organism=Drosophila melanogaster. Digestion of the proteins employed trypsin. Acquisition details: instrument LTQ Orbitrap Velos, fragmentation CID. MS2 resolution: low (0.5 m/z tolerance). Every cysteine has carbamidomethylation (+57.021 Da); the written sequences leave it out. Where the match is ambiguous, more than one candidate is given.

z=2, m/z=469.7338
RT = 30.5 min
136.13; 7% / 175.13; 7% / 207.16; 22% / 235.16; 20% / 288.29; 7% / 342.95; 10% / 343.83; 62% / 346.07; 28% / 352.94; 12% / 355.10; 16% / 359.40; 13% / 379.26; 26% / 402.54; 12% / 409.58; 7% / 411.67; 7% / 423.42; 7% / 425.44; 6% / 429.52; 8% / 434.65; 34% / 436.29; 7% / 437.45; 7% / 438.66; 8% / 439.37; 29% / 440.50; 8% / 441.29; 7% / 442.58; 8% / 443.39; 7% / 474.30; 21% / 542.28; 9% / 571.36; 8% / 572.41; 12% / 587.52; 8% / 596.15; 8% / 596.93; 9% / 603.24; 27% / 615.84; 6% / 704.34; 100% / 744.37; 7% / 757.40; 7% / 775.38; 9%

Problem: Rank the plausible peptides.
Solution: YATEDALR
Est. probability: 99%
Competing matches: none

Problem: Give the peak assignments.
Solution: 175.13: y1; 207.16: a2; 235.16: b2; 288.29: y2; 343.83: y6-H2O^2; 352.94: y6^2; 359.40: y3; 379.26: y7-H2O^2; 474.30: y4; 603.24: y5; 704.34: y6; 757.40: y7-H2O; 775.38: y7

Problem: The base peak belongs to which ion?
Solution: m/z 704.34 corresponds to y6, i.e. the last 6 residues (TEDALR), charge 1+.

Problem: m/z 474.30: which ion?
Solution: m/z 474.30: y4, the last 4 residues (DALR), charge 1+.

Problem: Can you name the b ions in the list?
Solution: b2.